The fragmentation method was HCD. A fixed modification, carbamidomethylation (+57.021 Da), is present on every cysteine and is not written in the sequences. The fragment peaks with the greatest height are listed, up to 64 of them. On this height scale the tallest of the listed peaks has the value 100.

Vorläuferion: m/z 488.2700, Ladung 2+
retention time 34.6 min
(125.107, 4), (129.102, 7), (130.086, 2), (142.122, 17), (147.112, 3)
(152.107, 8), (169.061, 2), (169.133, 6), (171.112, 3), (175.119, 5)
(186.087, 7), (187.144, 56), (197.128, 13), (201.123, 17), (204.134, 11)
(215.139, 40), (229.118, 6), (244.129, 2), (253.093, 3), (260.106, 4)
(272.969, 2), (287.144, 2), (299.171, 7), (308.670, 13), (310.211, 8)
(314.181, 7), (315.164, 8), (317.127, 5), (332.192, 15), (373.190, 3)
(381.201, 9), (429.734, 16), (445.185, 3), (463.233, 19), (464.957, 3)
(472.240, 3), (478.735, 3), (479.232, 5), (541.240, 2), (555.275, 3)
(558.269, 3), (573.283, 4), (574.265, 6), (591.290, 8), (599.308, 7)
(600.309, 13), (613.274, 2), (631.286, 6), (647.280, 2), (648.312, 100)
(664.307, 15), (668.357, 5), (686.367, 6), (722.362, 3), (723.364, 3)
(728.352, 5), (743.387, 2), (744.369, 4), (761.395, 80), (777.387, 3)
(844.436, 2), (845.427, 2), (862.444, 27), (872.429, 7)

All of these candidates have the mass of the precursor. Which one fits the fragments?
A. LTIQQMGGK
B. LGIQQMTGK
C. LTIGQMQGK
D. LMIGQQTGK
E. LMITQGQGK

Which one? C, LTIGQMQGK. Matched b and y ions per candidate: 7 for A, 4 for B, 10 for C, 3 for D and 4 for E.

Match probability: 99%
Interpreted peaks: y1-H2O 129.10, y1-NH3 130.09, y1 147.11, int IG 171.11, int GQ 186.09, a2 187.14, b2-H2O 197.13, y2 204.13, b2 215.14, int QM 260.11, int IGQ 299.17, b3-H2O 310.21, y3-H2O 314.18, y3-NH3 315.16, int GQM 317.13, y3 332.19, y7^2 381.20, int GQMQ 445.19, y4 463.23, y5-NH3 574.27, y5 591.29, y6-NH3 631.29, y6 648.31, y7-NH3 744.37, y7 761.40, y8-H2O 844.44, y8 862.44